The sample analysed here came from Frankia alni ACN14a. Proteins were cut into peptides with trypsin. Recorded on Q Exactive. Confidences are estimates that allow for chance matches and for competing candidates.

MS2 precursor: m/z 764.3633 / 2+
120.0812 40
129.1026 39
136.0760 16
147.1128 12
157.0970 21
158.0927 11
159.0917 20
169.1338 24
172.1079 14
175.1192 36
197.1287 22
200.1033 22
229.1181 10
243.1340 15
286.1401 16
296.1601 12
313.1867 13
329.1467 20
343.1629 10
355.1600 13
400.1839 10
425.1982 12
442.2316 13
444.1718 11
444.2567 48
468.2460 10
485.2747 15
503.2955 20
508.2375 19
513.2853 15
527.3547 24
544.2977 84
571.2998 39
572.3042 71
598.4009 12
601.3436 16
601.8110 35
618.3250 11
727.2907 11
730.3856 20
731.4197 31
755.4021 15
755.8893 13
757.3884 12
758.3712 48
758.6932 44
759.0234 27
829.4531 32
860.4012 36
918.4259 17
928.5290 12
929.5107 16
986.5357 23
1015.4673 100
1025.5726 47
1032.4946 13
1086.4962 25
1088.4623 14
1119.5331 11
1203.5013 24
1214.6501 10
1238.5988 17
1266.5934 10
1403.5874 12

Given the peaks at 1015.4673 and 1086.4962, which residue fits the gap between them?
The gap is 71.0289, which matches alanine (A), residue mass 71.0371.

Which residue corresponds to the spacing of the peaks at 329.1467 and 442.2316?
The gap is 113.0849, which matches leucine or isoleucine (L/I), residue mass 113.0841.

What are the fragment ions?
129.1026,a2
147.1128,y1
157.0970,b2
159.0917,immonium W
286.1401,internal GDL
329.1467,b4
355.1600,internal PADA
442.2316,b5
444.1718,internal PC(cam)W
508.2375,y9^2+
572.3042,y6
727.2907,internal PC(cam)WPAD
918.4259,y8
1015.4673,y9
1086.4962,y10

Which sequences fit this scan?
GVGDLAPC(cam)WPADAAK (confident, 99%)
Apparently also in the isolation window: YFRPGPAGADSFPVVELQQGR [z=3] - y1 175.1192, y5 601.3436, y6 730.3856, y7 829.4531, y9 1025.5726, b10 1032.4946, b12 1266.5934